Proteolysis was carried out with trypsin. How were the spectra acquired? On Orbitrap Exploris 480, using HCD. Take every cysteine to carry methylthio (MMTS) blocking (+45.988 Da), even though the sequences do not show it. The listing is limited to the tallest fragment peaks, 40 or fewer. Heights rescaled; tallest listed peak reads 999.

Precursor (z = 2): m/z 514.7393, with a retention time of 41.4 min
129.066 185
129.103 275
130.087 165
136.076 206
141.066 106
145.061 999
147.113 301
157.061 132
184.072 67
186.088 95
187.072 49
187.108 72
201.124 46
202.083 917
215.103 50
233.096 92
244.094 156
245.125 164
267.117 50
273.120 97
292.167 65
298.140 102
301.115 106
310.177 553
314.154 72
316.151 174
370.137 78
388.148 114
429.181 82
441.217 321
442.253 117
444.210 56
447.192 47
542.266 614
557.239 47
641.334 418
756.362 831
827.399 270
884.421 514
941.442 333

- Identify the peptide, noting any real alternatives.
  SGGADVTMYK
Confidence: 99%
Other possibilities: none

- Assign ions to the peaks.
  {"internal GA": 129.066, "y1-H2O": 129.103, "y1-NH3": 130.087, "imm(Y)": 136.076, "b2": 145.061, "y1": 147.113, "b3-H2O": 184.072, "internal GGA": 186.088, "internal AD": 187.072, "internal DV-CO": 187.108, "internal VT": 201.124, "b3": 202.083, "internal DV": 215.103, "internal TM": 233.096, "internal GAD": 244.094, "a4": 245.125, "b4": 273.120, "y2-H2O": 292.167, "internal DVT-H2O": 298.140, "internal GGAD": 301.115, "y2": 310.177, "internal DVT": 316.151, "b5-H2O": 370.137, "b5": 388.148, "y3": 441.217, "internal DVTM": 447.192, "y4": 542.266, "y5": 641.334, "y6": 756.362, "y7": 827.399, "y8": 884.421, "y9": 941.442}

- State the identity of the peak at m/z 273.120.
  That's b4 at m/z 273.120, in other words the first 4 residues (SGGA), charge 1+.

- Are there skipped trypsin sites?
  The peptide contains none.

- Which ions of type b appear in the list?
  b2, b3, b4 and b5.

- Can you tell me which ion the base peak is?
  At m/z 145.061: b2, corresponding to the first 2 residues (SG), charge 1+.